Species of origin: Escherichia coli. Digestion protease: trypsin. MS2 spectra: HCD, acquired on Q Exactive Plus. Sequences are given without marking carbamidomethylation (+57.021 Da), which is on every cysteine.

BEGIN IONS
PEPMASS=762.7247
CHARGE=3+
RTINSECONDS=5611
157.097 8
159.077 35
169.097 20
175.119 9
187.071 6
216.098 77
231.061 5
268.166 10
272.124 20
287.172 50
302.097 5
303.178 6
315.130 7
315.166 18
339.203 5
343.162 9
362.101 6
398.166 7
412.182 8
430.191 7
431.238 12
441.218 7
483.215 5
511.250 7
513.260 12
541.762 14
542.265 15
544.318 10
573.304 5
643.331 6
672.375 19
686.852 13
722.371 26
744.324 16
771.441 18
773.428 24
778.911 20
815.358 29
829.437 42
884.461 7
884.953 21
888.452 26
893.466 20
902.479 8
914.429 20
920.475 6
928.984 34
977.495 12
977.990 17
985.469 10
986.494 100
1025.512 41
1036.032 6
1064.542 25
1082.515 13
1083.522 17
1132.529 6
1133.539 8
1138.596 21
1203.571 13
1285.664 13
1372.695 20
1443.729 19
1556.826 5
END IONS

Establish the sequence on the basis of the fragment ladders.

With m/z 762.7247 and charge 3+, the precursor has a neutral mass of 2285.152 Da.

y ladder, read from the C-terminal end, beginning with water plus a proton (19.018):
y1 175.119: +156.101 = R
y2 303.178: +128.059 = Q
y3 431.238: +128.060 = Q
y4 544.318: +113.080 = L/I
y5 672.375: +128.057 = Q
y6 773.428: +101.053 = T
y7 888.452: +115.024 = D
y8 1025.512: +137.060 = H
y9 1138.596: +113.084 = L/I
y10 1285.664: +147.068 = F
y11 1372.695: +87.031 = S
y12 1443.729: +71.034 = A
y13 1556.826: +113.097 = L/I
Remaining mass between the last y ion and MH+: 729.33 = residues not identified by this step

Reading from the N-terminal end, the b series starts at a proton (1.007):
b2 159.077: +158.070 = a mass that would fit A + S, or G + T
b3 216.098: +57.021 = G
b4 315.166: +99.068 = V
b5 430.191: +115.025 = D

The complement of y 1556.826 lies 300.15 from b 430.191: residues not identified by this step

What the steps support is [158.070 Da]GVD[300.15 Da]LASFLHDTQLQQR; they leave the rest open. Each L may be isoleucine.

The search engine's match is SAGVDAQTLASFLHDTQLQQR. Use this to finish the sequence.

The gap of 158.070 is SA, calculated 158.069.
The gap of 300.15 is AQT, calculated 300.143.
Whole peptide: calculated 2285.140 Da, measured 2285.152.

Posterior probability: 0.90
Fragment matches:
* 157.097 = int(GV)
* 159.077 = b2
* 175.119 = y1
* 187.071 = int(DA)
* 216.098 = b3
* 272.124 = int(GVD)
* 287.172 = a4
* 303.178 = y2
* 315.130 = int(DAQ)
* 315.166 = b4
* 343.162 = int(AGVD)
* 412.182 = b5-18
* 430.191 = b5
* 431.238 = y3
* 483.215 = b6-18
* 513.260 = y8^2
* 544.318 = y4
* 643.331 = y10^2
* 672.375 = y5
* 686.852 = y11^2
* 722.371 = y12^2
* 773.428 = y6
* 778.911 = y13^2
* 829.437 = y14^2
* 884.461 = y15-18^2
* 884.953 = y15-17^2
* 888.452 = y7
* 893.466 = y15^2
* 920.475 = y16-17^2
* 928.984 = y16^2
* 977.495 = y17-18^2
* 977.990 = y17-17^2
* 986.494 = y17^2
* 1025.512 = y8
* 1036.032 = y18^2
* 1064.542 = y19^2
* 1138.596 = y9
* 1285.664 = y10
* 1372.695 = y11
* 1443.729 = y12
* 1556.826 = y13